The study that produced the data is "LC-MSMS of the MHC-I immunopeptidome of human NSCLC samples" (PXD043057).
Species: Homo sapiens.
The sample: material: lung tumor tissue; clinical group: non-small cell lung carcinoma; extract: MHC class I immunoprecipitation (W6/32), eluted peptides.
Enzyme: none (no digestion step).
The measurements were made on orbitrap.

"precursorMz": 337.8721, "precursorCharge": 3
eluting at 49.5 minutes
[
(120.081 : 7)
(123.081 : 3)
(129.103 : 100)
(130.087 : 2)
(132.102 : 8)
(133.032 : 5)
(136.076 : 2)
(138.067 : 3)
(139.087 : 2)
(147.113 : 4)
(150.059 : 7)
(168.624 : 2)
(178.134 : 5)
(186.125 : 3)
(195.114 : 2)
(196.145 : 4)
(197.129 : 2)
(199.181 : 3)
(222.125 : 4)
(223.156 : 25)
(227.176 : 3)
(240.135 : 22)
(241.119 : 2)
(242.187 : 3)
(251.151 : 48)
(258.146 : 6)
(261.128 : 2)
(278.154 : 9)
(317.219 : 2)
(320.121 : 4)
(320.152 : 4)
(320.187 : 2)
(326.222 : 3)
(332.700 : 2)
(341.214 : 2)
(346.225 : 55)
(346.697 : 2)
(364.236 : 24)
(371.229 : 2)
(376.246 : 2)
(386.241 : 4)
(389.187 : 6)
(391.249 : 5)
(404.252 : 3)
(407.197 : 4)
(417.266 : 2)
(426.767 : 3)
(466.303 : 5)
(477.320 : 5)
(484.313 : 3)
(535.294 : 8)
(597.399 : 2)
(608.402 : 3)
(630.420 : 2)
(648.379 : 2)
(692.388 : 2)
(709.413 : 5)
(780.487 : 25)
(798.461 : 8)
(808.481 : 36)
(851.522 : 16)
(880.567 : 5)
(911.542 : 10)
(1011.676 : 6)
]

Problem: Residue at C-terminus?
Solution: M, methionine.

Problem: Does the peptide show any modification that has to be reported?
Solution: No, there is none to report.

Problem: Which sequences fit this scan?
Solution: HLLLKEKM 99%

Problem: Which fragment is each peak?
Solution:
150.059 y1
223.156 a2
251.151 b2
261.128 y2-NH3
278.154 y2
346.225 b3-H2O
364.236 b3
371.229 int. LKE
386.241 int. KEK
389.187 y3-H2O
407.197 y3
477.320 b4
484.313 int. LLKE
535.294 y4
648.379 y5

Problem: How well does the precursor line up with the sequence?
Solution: The calculated m/z is 337.8722, so the error is -0.2 ppm.

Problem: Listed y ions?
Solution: y1, y2, y3, y4 and y5.

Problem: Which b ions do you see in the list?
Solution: b2, b3 and b4.

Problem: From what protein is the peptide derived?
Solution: Adenosine deaminase 2 (ADA2, Q9NZK5), residues 36 to 43.